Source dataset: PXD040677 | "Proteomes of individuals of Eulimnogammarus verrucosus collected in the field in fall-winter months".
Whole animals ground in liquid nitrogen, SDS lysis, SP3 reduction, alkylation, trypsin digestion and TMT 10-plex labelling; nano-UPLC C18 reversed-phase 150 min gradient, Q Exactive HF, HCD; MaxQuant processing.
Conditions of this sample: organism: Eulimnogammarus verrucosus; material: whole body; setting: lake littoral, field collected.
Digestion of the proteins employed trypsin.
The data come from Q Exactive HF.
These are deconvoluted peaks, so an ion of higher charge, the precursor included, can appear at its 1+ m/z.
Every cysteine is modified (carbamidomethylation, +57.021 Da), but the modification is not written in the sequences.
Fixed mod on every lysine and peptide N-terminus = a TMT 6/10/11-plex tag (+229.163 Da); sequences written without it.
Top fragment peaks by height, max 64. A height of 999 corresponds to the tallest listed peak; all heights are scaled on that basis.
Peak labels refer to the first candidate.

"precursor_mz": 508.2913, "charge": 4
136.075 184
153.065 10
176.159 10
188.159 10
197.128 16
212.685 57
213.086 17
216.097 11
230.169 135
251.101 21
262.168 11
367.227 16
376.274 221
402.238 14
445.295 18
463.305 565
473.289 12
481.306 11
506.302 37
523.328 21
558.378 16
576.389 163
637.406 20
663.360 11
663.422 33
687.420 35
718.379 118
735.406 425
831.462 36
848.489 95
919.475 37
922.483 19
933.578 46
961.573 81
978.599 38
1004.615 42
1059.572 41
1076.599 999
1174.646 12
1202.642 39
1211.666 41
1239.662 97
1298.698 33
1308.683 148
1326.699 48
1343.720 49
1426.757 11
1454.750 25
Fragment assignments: y1 376.274; y2 463.305; y3 576.389; b1 367.227; b2 523.328; b2^2+ 262.168; b4 735.406; b5 848.489; b6 961.573; b7 1076.599; b8 1239.662; b9 1326.699; b10 1454.750; y2-H2O 445.295; y3-H2O 558.378; y4-NH3 687.420; b2-NH3 506.302; b4-NH3 718.379; b5-NH3 831.462; b7-NH3 1059.572; b9-H2O 1308.683; a6 933.578; a8 1211.666; a9 1298.698; a10 1426.757; internal PD 213.086; internal SQ 216.097; internal YS 251.101; immonium Y 136.075; cleaved tag 230.169
Interpretation: HRPDLLDYSQLSK - 99%
PTMs: only the fixed ones
Chemical formula: C85[13C]8H150N22[15N]2O26
Backbone bonds with an ion: 11 of 12
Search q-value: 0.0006
Neutral mass: 2029.136 Da
Residues the ladder does not order: P3-D4